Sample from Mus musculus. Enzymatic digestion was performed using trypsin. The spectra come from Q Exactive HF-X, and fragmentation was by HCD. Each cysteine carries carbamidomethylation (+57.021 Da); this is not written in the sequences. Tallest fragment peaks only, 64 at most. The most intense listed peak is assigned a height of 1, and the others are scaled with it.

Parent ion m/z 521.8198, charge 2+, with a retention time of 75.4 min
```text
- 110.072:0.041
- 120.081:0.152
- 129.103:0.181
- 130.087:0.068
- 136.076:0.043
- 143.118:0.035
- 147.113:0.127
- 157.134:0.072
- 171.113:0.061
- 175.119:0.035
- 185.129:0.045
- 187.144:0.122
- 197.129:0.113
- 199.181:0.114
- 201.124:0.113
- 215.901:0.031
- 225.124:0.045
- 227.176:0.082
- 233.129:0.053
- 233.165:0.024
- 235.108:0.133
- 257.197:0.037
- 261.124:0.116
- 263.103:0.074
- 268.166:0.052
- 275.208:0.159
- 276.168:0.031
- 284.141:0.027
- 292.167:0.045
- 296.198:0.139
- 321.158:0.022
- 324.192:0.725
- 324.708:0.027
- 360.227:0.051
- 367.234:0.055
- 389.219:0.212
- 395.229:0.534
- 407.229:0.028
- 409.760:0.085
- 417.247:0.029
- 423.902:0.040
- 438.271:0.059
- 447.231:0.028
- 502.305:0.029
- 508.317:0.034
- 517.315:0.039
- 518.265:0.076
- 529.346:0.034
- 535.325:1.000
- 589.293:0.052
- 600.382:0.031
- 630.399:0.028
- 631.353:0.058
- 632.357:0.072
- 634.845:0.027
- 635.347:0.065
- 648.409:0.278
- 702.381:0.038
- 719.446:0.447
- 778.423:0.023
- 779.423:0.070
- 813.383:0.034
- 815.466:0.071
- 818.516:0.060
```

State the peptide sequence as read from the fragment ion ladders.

The 2+ precursor ion, m/z 521.8198, has neutral mass 1041.625 Da.

y ions in order from the C-terminus, measured from water plus a proton (19.018):
y1 147.113: +128.095 = K
y2 275.208: +128.095 = K
y3 438.271: +163.063 = Y
y4 535.325: +97.054 = P
y5 648.409: +113.084 = L/I
y6 719.446: +71.037 = A
y7 818.516: +99.070 = V
MH+ minus the last y ion: 224.12 = a gap, not read here

Take a proton (1.007) as the start and read the b series from the N-terminus:
b 225.124: +224.117 = a gap, not read here
b 324.192: +99.068 = V
b 395.229: +71.037 = A
b 508.317: +113.088 = L/I

Result: [224.117]VALPYKK, incomplete where a mass is shown. Each L may be isoleucine.

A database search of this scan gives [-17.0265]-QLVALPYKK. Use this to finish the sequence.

The gap of 224.117 is [-17.0265]-QL, calculated 224.116.
Peptide mass: 1041.622 Da (calculated).

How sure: almost certain, 99%
Fragment assignments: [(147.113, "y1"), (275.208, "y2"), (438.271, "y3"), (535.325, "y4"), (268.166, "y4²⁺"), (648.409, "y5"), (324.708, "y5²⁺"), (719.446, "y6"), (360.227, "y6²⁺"), (818.516, "y7"), (409.760, "y7²⁺"), (225.124, "b2"), (324.192, "b3"), (395.229, "b4"), (508.317, "b5"), (129.103, "y1-H2O"), (130.087, "y1-NH3"), (257.197, "y2-H2O"), (517.315, "y4-H2O"), (197.129, "a2"), (296.198, "a3"), (367.234, "a4"), (143.118, "int. VA-CO"), (157.134, "int. AL-CO"), (171.113, "int. VA"), (185.129, "int. AL"), (233.129, "int. PY-CO"), (261.124, "int. PY"), (292.167, "int. YK"), (389.219, "int. PYK"), (502.305, "int. LPYK"), (136.076, "imm(Y)")]